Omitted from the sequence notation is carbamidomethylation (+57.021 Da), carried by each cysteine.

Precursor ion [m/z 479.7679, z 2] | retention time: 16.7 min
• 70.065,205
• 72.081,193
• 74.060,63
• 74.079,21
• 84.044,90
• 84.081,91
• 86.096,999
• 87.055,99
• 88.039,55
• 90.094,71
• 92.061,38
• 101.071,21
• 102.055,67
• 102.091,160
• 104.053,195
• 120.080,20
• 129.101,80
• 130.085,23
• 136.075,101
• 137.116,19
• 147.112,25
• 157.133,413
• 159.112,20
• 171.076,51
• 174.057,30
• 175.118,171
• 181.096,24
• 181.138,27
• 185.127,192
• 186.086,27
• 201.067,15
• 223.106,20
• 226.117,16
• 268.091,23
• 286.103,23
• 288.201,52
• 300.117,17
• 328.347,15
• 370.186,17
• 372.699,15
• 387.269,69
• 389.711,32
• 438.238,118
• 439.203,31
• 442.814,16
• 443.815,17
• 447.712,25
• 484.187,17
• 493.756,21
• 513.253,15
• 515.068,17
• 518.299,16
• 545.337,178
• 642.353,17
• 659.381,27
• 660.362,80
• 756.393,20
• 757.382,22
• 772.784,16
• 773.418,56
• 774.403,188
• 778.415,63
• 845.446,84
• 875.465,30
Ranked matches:
  LANN(+0.98)GTVLR	0.80
  LAN(+0.98)NGTVLR	0.20
Source protein: 5'-nucleotidase domain-containing protein 1 (NT5DC1, Q5TFE4)
Taxon: Homo sapiens
Annotation (best match): Imm-L/I = 86.096, a2 = 157.133, Imm-V = 72.081, b2 = 185.127, y7 = 774.403, y5 = 545.337, y1 = 175.118, Imm-N = 87.055, y8 = 845.446, y6 = 660.362, y3 = 387.269, Imm-T = 74.060, y2 = 288.201, internal AN = 186.086, y7-NH3 = 757.382, y7-H2O = 756.393, y6-H2O = 642.353

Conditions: The sample under study is from Homo sapiens. Recorded for this sample: strain: MDA-MB-231; material: conditioned medium (secretome); method: SILAC, Q Exactive. Protease used: trypsin. Fragmented by HCD.